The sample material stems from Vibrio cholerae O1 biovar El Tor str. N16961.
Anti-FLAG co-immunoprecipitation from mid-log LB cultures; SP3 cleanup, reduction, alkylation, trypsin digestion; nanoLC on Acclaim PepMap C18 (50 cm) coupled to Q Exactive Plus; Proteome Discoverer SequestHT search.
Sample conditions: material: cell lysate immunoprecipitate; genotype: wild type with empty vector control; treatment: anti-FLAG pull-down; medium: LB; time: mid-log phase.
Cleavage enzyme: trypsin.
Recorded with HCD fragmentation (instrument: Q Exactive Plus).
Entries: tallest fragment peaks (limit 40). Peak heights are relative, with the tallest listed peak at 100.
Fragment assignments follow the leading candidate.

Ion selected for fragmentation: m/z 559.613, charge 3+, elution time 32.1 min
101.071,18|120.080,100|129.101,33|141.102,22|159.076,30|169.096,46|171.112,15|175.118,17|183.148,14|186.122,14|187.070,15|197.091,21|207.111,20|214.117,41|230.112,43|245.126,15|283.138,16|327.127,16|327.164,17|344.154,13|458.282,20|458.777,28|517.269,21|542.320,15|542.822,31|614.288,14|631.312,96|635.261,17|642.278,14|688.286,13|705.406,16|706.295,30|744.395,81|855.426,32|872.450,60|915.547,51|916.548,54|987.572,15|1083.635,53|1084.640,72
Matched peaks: 175.118 y1, 517.269 y4, 631.312 y5, 744.395 y6, 872.450 y7, 635.261 b6, 706.295 b7, 614.288 y5-NH3, 855.426 y7-NH3, 688.286 b7-H2O, 207.111 a2, 101.071 imm. Q, 120.080 imm. F
Putative peptide: FSDGEVAVQINENVR
Certainty: 99%
Mods: none | Calculated monoisotopic mass: 1675.8166 Da | Share of listed intensity explained: 41% | Backbone bonds with an ion: 7 of 14 | Taxon: Vibrio cholerae | Order taken from the database: F1-V6, E12-V14